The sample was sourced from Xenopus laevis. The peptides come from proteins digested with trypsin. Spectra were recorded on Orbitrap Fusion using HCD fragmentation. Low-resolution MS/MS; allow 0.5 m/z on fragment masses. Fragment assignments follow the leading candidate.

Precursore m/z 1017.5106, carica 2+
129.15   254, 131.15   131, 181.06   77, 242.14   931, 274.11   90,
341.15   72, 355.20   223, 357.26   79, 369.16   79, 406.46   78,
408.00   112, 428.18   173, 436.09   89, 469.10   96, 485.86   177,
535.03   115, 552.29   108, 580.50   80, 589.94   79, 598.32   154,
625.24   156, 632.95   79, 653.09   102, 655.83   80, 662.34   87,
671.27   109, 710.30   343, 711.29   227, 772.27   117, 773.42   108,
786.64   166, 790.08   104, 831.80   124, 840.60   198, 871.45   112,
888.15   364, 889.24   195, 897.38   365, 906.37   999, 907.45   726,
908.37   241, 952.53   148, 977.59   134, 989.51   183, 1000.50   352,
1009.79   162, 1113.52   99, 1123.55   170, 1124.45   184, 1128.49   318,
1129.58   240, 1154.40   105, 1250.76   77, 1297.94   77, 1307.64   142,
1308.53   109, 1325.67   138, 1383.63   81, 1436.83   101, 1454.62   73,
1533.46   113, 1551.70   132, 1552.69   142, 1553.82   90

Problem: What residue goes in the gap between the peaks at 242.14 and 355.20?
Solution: Difference 113.06, in line with leucine or isoleucine (L/I) (residue mass 113.08).

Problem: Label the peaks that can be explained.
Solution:
552.29  y4
710.30  y6 +GT
906.37  y8 +PV
1250.76  y11 +QTD
1551.70  y14 +DEG
840.60  y15++ +K
897.38  y16++ +L
242.14  b2 +LQ
355.20  b3 +L
598.32  b5 +KD
1128.49  b10
888.15  y16-H2O++
580.50  b5-H2O
1454.62  a14
1307.64  y12 or b12-NH3
907.45  y8 isotope
1129.58  b10 isotope
1552.69  y14 isotope

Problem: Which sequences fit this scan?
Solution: LQLKDEGQTDPVGTNYQK
Match probability: 99%
Close rivals: n/a

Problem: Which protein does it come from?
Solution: Drebrin (dbn1.L, A0A974DAZ4), residues 192 to 209 (other genes whose proteins hold it: 1).

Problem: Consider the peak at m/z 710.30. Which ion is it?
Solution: mz=710.30; ion=y6; description=the last 6 residues (GTNYQK), charge 1+